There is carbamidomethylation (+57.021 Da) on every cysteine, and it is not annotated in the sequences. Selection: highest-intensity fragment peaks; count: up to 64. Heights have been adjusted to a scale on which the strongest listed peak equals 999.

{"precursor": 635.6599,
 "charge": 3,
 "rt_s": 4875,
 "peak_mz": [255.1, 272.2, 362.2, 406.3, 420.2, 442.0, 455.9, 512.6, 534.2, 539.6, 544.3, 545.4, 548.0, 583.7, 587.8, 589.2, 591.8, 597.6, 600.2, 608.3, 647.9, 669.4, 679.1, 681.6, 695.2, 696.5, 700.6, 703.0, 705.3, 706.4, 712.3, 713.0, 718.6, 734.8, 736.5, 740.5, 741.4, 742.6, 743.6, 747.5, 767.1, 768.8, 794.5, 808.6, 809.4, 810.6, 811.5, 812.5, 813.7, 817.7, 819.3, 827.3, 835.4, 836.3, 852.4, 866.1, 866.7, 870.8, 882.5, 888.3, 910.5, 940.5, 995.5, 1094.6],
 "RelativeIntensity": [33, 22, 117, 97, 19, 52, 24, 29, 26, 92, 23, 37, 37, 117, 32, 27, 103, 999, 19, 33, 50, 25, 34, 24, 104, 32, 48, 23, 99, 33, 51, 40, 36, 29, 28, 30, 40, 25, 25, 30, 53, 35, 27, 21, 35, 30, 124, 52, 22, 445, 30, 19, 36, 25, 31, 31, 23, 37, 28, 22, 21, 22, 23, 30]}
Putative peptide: DRPIEESLLEFRNMR (0.99)
Modifications: none
Mass error: +0.2 ppm
Matched intensity: 56%
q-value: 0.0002
Source protein: Probable glutamine--tRNA ligase (qrs1, Q9Y7Y8)
Location: 383-397
Protein's organism: Schizosaccharomyces pombe
Observed mass: 1903.958 Da
Residues the ladder does not order: P3-E5, F11-R12, N13-M14
Matched peaks: 272.2 is b2 | 362.2 is y5++ | 420.2 is y3 | 539.6 is y8++ or y13-H2O+++ | 583.7 is y9++ | 591.8 is b10++ | 597.6 is y14+++ | 647.9 is y10++ | 705.3 is y5-H2O | 706.4 is y5-H2O iso1 | 740.5 is b6 | 817.7 is y13++ | 827.3 is b7 | 852.4 is y6 | 866.1 is b14++ | 940.5 is b8

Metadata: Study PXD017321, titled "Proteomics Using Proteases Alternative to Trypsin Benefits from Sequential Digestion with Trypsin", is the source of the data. Derived from Schizosaccharomyces pombe OY26. Experimental condition: strain: oy26; material: whole cell lysate; extract: in-gel digest with AspN. Peptides were produced with Asp-N as the protease. For these measurements the instrument was LTQ Orbitrap Elite and fragmentation was done by CID. Low-resolution MS/MS; allow 0.5 m/z on fragment masses.